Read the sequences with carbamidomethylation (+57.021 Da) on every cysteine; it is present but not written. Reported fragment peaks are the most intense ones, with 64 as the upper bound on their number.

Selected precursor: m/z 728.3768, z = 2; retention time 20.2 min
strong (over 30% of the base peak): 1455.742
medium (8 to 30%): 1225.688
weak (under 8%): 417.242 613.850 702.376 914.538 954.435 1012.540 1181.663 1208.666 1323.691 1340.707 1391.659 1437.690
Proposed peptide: DDPVDLRLDIER, probability 90%
Share of listed intensity explained: 89% | Cleavages seen: 4 of 11 | From protein: Thyroid hormone receptor-associated protein 3 (Thrap3, Q569Z6) | Taxon: Mus musculus | Measured neutral mass: 1454.739 Da | Stretches of unproven order: P3-D5, L6-D9, I10-R12
Fragment ions: y3+ 417.242 | y7+ 914.538 | y8-NH3+ 1012.540 | y10-NH3+ 1208.666 | y10+ 1225.688 | y11-NH3+ 1323.691 | y11+ 1340.707 | parent+ 1455.742

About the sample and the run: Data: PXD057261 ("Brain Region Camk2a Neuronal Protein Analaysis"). Taxon: Mus musculus. Experimental condition: extract: BONCAT-labelled protein enrichment (DBCO beads). Digestion enzyme: trypsin. The instrument was timsTOF Pro.